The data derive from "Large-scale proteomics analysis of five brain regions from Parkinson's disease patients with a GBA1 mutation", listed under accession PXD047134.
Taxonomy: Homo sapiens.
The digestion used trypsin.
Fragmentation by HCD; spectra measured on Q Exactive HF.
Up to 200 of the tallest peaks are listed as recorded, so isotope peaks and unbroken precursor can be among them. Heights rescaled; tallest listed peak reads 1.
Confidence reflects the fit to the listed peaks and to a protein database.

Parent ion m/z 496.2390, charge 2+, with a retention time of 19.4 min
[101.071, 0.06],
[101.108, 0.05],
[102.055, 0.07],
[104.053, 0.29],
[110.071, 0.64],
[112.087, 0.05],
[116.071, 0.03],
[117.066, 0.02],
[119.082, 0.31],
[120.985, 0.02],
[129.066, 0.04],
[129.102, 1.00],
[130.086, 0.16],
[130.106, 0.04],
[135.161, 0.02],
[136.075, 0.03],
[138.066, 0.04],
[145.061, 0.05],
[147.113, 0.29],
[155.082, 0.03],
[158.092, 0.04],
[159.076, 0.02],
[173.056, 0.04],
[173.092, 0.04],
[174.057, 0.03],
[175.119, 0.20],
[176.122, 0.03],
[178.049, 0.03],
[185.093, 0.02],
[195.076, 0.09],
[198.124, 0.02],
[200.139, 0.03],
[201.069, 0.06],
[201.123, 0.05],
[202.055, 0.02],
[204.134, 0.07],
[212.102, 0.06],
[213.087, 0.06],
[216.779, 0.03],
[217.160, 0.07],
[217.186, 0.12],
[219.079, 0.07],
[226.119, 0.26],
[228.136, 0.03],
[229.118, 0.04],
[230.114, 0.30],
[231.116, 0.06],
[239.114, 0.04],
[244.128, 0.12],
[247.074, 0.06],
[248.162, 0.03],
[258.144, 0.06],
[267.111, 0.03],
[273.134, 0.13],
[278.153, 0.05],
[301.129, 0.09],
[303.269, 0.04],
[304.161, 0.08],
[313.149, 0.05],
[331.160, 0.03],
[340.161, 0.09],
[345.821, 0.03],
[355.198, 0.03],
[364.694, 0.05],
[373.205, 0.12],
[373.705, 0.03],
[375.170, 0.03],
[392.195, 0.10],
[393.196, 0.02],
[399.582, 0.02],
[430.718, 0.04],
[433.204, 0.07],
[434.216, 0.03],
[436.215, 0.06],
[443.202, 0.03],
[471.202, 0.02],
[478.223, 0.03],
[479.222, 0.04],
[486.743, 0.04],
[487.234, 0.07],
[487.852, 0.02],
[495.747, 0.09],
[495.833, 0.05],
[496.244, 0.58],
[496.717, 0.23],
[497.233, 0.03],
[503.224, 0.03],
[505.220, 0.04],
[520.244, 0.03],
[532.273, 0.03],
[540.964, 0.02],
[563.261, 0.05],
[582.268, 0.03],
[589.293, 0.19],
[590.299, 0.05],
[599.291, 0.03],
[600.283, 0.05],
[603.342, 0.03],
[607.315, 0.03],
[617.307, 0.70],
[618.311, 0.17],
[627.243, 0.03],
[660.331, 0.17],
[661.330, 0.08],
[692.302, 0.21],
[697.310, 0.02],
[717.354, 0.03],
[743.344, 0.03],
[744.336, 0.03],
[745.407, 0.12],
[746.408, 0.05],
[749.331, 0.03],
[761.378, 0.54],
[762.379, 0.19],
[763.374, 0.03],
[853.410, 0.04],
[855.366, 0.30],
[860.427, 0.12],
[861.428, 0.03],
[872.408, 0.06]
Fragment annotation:
ion	m/z
Q immonium	101.071
K immonium	101.108
M immonium	104.053
y1-H2O+	129.102
y1-NH3+	130.086
y1-H2O+ iso1	130.106
y1+	147.113
a2+	219.079
b2+	247.074
y2+	278.153
int PQN	340.161
y6-NH3++	364.694
y6++	373.205
y6++ iso1	373.705
b3+	375.170
y3+	392.195
y3+ iso1	393.196
y7++	430.718
int PQNM	471.202
parent-H2O++	487.234
y4-NH3+	503.224
b5-H2O+	582.268
b5+	600.283
y5+	617.307
y5+ iso1	618.311
y6+	745.407
y6+ iso1	746.408
y7+	860.427
y7+ iso1	861.428
Interpretation: MDKPQNMK
Certainty: 99%
Modifications: none | Elemental formula: C40H70N12O13S2 | Theoretical neutral mass: 990.4627 Da | Mass error: +0.8 ppm | Intensity explained: 34% | From protein: Calcium-dependent secretion activator 1 (CADPS, Q9ULU8) | Position in protein: 516-523 | Species: Homo sapiens
Probable second peptide in the scan: HYEEQMR (2+), giving y1+ 175.119, b2+ 301.129, y3+ 434.216, y4+ 563.261, y5+ 692.302, y6+ 855.366